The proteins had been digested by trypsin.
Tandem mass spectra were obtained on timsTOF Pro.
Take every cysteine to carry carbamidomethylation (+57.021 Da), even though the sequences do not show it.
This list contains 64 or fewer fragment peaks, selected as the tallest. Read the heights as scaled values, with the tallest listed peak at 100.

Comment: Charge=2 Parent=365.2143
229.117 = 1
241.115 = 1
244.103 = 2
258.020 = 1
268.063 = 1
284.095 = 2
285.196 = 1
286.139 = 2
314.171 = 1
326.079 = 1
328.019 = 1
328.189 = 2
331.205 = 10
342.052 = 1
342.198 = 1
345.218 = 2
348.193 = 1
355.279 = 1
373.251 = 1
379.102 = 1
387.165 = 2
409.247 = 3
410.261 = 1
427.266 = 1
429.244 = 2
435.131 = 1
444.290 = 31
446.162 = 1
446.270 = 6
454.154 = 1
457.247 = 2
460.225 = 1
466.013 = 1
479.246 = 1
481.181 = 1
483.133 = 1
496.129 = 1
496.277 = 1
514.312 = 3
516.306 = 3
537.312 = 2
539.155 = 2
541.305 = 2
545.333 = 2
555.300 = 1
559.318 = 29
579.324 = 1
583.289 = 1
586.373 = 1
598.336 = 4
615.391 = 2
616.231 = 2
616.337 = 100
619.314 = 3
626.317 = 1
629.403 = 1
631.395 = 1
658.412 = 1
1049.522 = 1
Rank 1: IGDVLGR
Match confidence: speculative
Lower-ranked matches: IGDVIGR [speculative]; LGDVLGR [speculative]
Interpreted peaks, assuming the first: 286.139 (b3), 345.218 (y3), 427.266 (y4-NH3), 444.290 (y4), 541.305 (y5-H2O), 555.300 (b6), 559.318 (y5), 598.336 (y6-H2O), 616.337 (y6)